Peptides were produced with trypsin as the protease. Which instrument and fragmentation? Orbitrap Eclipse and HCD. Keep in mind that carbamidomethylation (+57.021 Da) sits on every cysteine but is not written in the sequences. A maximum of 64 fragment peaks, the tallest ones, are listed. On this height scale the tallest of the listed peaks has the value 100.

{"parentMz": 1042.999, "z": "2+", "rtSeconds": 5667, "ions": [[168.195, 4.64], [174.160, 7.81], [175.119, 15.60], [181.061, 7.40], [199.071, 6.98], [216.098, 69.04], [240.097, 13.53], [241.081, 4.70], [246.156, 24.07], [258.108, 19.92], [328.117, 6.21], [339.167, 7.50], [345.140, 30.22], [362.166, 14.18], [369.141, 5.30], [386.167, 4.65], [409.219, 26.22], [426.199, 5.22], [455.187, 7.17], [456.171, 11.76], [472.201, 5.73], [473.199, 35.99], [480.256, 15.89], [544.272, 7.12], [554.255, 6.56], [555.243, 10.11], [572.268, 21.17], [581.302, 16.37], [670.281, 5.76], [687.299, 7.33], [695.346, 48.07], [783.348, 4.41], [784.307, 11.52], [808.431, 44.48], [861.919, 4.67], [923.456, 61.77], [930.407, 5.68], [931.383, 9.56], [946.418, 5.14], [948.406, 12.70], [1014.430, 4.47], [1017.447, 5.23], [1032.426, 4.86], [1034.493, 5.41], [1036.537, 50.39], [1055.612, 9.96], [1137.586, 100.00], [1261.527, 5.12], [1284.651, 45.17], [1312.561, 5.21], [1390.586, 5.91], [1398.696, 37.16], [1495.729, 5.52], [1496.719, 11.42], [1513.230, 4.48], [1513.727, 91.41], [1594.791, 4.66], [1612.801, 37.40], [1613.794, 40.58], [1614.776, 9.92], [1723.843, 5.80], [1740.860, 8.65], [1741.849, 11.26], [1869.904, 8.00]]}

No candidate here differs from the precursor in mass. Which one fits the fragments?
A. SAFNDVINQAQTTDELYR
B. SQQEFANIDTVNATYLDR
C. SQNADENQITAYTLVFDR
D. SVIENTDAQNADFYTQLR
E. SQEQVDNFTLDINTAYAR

Option E, SQEQVDNFTLDINTAYAR.

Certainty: 0.99
Peak identities:
1137.586: y10
1513.727: y13
216.098: b2
923.456: y8
1036.537: y9
695.346: y6
1284.651: y11
808.431: y7
1613.794: y14 isotope
1612.801: y14
1398.696: y12
473.199: b4
345.140: b3
409.219: y3
246.156: y2
572.268: b5
258.108: int(QE)
581.302: y5
480.256: y4
175.119: y1
240.097: int(QE-H2O)
948.406: b8
456.171: b4-NH3
784.307: b7-NH3
1741.849: y15 isotope
555.243: b5-NH3
931.383: b8-NH3
1740.860: y15
1869.904: y16
687.299: b6
455.187: b4-H2O
544.272: a5
199.071: b2-NH3
554.255: b5-H2O
328.117: b3-NH3
472.201: int(EQVD)
1495.729: y13-H2O
1034.493: precursor-NH3 2+
1032.426: b9-NH3
861.919: y15-H2O 2+
1594.791: y14-H2O
386.167: int(QEQ)